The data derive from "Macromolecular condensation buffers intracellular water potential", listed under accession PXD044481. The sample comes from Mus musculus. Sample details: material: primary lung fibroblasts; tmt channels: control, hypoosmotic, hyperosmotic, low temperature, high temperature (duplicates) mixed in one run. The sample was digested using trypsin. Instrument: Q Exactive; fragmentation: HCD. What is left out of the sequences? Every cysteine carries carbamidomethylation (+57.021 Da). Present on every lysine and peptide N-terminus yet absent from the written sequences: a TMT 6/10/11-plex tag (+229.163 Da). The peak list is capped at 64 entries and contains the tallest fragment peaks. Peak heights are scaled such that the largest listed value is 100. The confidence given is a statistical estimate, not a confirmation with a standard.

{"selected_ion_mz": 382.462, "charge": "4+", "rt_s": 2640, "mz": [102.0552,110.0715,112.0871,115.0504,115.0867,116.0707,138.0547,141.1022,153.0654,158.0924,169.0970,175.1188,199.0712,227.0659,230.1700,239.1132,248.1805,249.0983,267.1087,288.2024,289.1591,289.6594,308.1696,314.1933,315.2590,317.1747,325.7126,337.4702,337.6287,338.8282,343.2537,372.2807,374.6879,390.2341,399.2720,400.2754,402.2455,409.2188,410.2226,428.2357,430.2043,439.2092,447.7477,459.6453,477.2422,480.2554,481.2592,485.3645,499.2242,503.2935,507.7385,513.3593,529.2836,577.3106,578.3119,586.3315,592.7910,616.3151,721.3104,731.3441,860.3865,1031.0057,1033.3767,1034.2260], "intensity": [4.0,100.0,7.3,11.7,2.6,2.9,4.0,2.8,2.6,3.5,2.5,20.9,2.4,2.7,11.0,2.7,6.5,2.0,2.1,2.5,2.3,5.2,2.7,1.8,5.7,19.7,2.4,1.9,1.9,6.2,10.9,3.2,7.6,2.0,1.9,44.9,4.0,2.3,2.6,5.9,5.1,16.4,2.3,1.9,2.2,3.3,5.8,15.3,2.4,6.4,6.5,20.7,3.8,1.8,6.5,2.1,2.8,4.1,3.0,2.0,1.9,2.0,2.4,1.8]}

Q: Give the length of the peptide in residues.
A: Length: 11 residues.

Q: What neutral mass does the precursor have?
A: The m/z less the proton mass (1.00728), all multiplied by 4, is 1525.819 Da.

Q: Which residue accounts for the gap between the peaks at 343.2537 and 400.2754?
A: The spacing comes out at 57.0217. That corresponds to glycine (G), residue mass 57.0215.

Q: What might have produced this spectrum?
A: LGIHEDSTNRR 99%

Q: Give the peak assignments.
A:
* 102.0552 = E immonium
* 110.0715 = H immonium
* 112.0871 = R-NH3 immonium
* 158.0924 = y1-NH3
* 175.1188 = y1
* 230.1700 = whole tag
* 239.1132 = internal-HE-CO
* 249.0983 = internal-HE-H2O
* 267.1087 = internal-HE
* 308.1696 = y5-H2O++
* 314.1933 = y2-NH3
* 315.2590 = a1
* 317.1747 = y5++
* 325.7126 = b4++
* 338.8282 = y8+++
* 343.2537 = b1
* 372.2807 = a2
* 374.6879 = y6++
* 390.2341 = b5++
* 400.2754 = b2
* 428.2357 = y3-NH3
* 430.2043 = y7-H2O++
* 439.2092 = y7++
* 447.7477 = b6++
* 485.3645 = a3
* 499.2242 = y8-NH3++
* 507.7385 = y8++
* 513.3593 = b3
* 529.2836 = y4-NH3
* 592.7910 = y10++
* 616.3151 = y5-NH3
* 731.3441 = y6-NH3
* 860.3865 = y7-NH3